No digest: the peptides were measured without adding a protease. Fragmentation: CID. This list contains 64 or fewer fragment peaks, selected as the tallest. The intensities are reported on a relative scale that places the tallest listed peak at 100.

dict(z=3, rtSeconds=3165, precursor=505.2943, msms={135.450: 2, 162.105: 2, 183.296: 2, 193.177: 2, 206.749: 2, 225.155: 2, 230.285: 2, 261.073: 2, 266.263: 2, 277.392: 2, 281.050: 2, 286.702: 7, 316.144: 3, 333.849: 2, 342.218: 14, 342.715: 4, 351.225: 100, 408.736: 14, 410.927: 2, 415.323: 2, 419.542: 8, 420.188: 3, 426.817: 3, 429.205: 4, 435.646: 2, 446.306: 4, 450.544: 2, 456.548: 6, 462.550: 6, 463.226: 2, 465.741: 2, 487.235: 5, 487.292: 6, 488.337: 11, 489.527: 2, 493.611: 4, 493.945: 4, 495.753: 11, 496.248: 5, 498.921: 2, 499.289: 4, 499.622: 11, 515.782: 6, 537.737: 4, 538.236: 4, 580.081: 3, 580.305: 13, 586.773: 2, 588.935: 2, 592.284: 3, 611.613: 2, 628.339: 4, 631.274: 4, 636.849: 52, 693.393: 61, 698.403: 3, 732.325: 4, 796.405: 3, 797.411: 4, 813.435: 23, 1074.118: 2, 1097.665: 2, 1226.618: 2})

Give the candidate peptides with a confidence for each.
KLIEVDDERKLR
Estimated probability: 0.99

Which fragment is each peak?
- y5^2+, 351.225
- y11^2+, 693.393
- y10^2+, 636.849
- b7, 813.435
- y6^2+, 408.736
- y5-H2O^2+, 342.218
- y9^2+, 580.305
- precursor-NH3^3+, 499.622
- y4^2+, 286.702
- y8^2+, 515.782
- y5-NH3^2+, 342.715
- precursor-H2O^3+, 499.289
- y10-NH3^2+, 628.339
- b6, 698.403
- b7-NH3, 796.405
- b8-NH3^2+, 463.226

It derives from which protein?
Small ribosomal subunit protein eS6 (RPS6, P62753), residues 14 to 25.

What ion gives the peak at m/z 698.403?
m/z 698.403: b6, the first 6 residues (KLIEVD), charge 1+.

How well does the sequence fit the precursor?
The expected m/z is 505.2947, making the error -0.9 ppm.